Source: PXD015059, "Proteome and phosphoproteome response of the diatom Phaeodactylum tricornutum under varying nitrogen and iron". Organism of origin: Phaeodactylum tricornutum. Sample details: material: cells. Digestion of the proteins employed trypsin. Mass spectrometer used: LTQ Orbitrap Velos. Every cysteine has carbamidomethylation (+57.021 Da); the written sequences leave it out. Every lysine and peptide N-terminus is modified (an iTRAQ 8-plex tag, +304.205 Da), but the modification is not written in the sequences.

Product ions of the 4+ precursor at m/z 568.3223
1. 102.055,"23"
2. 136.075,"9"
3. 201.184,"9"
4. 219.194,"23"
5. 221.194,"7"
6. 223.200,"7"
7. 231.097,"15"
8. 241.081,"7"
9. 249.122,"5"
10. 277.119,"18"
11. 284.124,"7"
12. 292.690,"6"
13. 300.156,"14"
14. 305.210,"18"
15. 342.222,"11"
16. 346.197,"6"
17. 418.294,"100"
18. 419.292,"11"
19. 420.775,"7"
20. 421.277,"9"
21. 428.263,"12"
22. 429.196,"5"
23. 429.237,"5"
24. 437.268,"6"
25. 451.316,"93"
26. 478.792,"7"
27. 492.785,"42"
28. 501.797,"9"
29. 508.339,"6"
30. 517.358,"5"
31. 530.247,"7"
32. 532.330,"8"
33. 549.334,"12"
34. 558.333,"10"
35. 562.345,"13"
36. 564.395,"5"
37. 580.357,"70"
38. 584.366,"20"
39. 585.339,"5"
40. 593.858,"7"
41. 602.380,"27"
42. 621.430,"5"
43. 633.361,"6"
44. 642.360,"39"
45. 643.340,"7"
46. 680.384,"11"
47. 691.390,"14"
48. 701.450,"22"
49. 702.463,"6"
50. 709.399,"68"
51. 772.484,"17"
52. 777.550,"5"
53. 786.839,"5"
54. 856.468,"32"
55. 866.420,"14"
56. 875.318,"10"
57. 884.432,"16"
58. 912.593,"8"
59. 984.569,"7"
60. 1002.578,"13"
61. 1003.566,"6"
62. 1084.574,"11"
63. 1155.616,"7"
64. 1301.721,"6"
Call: LPSVATELADLFEEK, 0.99
Formula: C89[13C]14H168N22[15N]2O32
Calculated mass: 2269.2667 Da
Mass error: -2.9 ppm
Share of listed intensity explained: 61%
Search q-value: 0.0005
Neutral mass: 2269.260 Da
Peak assignments: 102.06 = Imm-E, 231.10 = int TE, 249.12 = int FE-28, 277.12 = int FE, 300.16 = int LAD, 305.21 = tag ion, 346.20 = y3-18^2+, 418.29 = b1, 429.20 = int ELAD, 451.32 = y1, 562.35 = y2-18, 580.36 = y2, 584.37 = b3-18, 602.38 = b3, 691.39 = y3-18, 701.45 = b4, 709.40 = y3, 772.48 = b5, 856.47 = y4, 984.57 = b7-18, 1002.58 = b7, 1084.57 = y6, 1155.62 = y7, 1301.72 = b10